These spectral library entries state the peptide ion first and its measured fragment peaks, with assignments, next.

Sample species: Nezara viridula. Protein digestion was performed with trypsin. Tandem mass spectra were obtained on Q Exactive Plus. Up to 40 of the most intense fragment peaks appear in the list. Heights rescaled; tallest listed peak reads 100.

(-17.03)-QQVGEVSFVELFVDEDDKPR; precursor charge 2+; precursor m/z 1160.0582
286.140 37.76 internal VGE, 339.167 67.55 b3+, 396.188 36.63 b4+
400.265 27.86 y3+, 525.230 70.14 b5+, 624.301 43.03 b6+
874.389 30.27 y7+, 973.463 31.31 y8+, 1120.520 26.45 y9+
1362.642 42.47 y11+, 1461.719 31.72 y12+, 1462.690 35.20
1695.838 100.00 y14+, 1696.810 87.05
Posterior probability: 0.99

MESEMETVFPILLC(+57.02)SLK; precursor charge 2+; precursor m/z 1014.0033
233.095 9.48 a2+, 261.090 37.65 b2+, 348.120 15.26 b3+
477.164 11.43 b4+, 507.258 12.24 y4+, 706.338 12.92
788.325 12.08, 907.215 13.61, 943.561 72.12 y8+
1090.630 100.00 y9+, 1189.705 16.61 y10+, 1290.751 51.51 y11+
1291.737 15.08, 1419.790 15.25 y12+
Posterior probability: 0.99